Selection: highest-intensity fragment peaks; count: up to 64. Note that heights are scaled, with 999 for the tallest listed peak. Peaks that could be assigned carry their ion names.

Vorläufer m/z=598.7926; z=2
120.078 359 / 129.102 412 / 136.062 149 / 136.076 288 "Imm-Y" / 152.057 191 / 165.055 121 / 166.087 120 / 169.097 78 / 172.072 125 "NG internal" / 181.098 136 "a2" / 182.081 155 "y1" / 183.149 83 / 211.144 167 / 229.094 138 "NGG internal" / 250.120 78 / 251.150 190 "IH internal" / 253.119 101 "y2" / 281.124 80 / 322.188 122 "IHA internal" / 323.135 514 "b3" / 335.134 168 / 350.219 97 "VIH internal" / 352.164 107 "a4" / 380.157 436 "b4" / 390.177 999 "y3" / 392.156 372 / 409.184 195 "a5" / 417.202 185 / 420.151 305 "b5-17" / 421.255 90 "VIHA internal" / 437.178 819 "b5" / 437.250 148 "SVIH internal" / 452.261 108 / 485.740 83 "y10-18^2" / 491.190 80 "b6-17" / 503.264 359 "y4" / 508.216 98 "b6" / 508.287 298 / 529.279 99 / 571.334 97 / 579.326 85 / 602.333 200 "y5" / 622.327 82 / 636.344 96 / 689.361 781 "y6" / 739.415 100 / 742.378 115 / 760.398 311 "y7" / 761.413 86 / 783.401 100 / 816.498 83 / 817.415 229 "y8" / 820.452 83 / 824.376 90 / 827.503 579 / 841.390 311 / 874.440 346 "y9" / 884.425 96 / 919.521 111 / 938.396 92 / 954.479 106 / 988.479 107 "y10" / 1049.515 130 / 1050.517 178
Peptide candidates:
1. [Gln->pyro-Glu]-QPNGGASVIHAY	very high, 99%
Chemical formula: C53H77N15O17 | Calculated monoisotopic mass: 1195.5622 Da | Mass error: +7.1 ppm | Explained intensity: 57% | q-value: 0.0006 | Organism: Homo sapiens | Residues whose order the peaks leave open: Q1-P2

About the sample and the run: The sample was obtained from Homo sapiens. The sample: strain: C1R.B*35:01; material: B-lymphoblastoid cells; genotype: transfected with HLA-B*35:01; treatment: uninfected; extract: HLA class I peptides immunopurified with W6/32 antibody; fraction: pool 3. Protease treatment was omitted before the peptides were measured. Recorded on Q Exactive.